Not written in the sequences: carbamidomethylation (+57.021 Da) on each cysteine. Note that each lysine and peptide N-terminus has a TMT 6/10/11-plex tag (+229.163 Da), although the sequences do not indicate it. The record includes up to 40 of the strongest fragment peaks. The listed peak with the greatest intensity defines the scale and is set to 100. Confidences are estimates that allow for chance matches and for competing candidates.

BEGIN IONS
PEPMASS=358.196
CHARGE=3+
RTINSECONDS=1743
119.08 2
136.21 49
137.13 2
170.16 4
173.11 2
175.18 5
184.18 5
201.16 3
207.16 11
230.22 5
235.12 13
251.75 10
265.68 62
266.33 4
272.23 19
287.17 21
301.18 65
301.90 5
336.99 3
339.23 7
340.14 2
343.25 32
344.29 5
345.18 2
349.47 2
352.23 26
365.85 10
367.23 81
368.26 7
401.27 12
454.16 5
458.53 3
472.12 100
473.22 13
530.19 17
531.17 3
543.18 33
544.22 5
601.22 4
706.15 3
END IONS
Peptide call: LEAM[+15.9949]HAR
Confidence in the match: likely, 75%
Identified fragments:
* 472.12 = b2
* 301.18 = y5^2
* 265.68 = y4^2
* 543.18 = b3
* 343.25 = b1
* 352.23 = precursor-H2O^3
* 272.23 = b3^2
* 530.19 = y4
* 473.22 = b2+i
* 365.85 = y6^2
* 454.16 = b2-H2O
* 175.18 = y1
* 544.22 = b3+i
* 601.22 = y5
* 531.17 = y4+i

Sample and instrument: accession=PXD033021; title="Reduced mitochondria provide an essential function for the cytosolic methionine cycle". The sample was taken from Paratrimastix pyriformis. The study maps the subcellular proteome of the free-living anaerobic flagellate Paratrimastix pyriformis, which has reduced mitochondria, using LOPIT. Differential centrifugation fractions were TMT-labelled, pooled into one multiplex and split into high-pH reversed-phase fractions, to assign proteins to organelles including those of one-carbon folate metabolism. Experimental condition: material: cells; tmt channels: differential centrifugation subcellular fractions (LOPIT). Digestion: trypsin. Instrument = Orbitrap Fusion; fragmentation = CID. Expect fragment mass errors of up to 0.5 m/z.